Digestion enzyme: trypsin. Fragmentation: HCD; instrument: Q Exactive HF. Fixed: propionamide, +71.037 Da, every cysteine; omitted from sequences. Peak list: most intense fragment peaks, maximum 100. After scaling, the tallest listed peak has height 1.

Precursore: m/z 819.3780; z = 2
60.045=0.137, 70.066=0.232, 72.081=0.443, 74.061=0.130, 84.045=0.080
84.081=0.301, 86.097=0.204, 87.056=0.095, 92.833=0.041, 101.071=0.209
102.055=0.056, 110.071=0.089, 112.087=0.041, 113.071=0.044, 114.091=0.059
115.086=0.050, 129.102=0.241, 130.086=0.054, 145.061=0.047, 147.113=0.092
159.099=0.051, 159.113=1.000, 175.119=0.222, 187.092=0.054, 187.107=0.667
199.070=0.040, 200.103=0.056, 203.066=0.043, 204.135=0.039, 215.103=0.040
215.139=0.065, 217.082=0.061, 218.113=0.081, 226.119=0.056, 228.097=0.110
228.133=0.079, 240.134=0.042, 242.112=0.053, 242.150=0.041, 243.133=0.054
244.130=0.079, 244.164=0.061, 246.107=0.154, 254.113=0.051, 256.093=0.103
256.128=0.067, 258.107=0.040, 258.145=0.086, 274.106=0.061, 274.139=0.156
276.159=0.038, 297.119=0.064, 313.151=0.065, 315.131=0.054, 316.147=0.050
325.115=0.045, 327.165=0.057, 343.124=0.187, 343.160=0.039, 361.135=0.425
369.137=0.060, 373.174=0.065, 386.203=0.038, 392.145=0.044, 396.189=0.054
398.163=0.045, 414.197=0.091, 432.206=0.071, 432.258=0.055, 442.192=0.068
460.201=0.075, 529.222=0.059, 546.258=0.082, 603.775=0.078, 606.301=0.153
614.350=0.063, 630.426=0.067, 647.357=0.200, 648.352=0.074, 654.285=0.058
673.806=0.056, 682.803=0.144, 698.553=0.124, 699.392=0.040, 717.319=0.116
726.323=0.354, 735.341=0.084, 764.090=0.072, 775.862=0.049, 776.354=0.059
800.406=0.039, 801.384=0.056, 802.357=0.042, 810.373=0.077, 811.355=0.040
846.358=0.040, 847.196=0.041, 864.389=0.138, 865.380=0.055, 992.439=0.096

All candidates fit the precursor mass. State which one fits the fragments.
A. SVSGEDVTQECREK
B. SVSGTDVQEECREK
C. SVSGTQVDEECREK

Final answer: B, SVSGTDVQEECREK.

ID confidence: 0.99
Fragment assignments: 60.045 a1, 72.081 immonium V, 74.061 immonium T, 84.045 immonium E-H2O, 84.081 immonium K-NH3, 101.071 immonium Q, 102.055 immonium E, 112.087 immonium R-NH3, 129.102 y1-H2O, 130.086 y1-NH3, 145.061 int(SG), 147.113 y1, 159.113 a2, 187.107 b2, 199.070 int(TD-H2O), 215.103 int(DV), 217.082 int(TD), 226.119 int(VSG-H2O), 228.097 int(SGT-H2O), 228.133 int(VQ), 244.130 int(VSG), 246.107 int(SGT), 256.128 b3-H2O, 258.107 int(QE), 258.145 y2-H2O, 274.139 b3, 276.159 y2, 313.151 b4-H2O, 316.147 int(TDV), 343.160 int(DVQ), 361.135 int(SGTD), 373.174 int(GTDV), 414.197 b5-H2O, 432.206 b5, 432.258 y3, 529.222 b6-H2O, 546.258 y8²⁺, 603.775 y9²⁺, 606.301 y4, 673.806 y11-H2O²⁺, 682.803 y11²⁺, 717.319 y12-H2O²⁺, 726.323 y12²⁺, 735.341 y5, 775.862 y13²⁺, 810.373 prec-H2O²⁺, 864.389 y6, 992.439 y7